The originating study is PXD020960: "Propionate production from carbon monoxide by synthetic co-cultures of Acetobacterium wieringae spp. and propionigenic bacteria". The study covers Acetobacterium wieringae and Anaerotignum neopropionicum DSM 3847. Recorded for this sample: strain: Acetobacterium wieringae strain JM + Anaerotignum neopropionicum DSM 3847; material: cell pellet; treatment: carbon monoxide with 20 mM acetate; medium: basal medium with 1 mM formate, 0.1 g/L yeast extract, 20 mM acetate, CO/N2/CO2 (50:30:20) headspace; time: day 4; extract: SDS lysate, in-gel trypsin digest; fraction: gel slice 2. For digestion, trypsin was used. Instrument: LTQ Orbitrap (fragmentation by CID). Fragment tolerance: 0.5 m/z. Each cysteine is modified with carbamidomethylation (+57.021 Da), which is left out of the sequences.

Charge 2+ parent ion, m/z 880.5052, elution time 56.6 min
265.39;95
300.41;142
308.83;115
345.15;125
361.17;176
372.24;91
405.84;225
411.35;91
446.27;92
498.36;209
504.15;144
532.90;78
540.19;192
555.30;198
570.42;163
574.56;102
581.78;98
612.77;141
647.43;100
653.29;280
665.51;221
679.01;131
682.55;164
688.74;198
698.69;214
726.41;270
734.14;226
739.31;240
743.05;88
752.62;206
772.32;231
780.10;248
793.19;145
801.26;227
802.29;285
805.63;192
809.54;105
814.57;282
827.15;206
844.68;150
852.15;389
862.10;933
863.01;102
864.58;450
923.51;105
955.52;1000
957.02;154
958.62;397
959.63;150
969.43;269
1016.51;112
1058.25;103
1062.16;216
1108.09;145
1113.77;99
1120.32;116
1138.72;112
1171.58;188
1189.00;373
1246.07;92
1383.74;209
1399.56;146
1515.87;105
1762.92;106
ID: no peptide assigned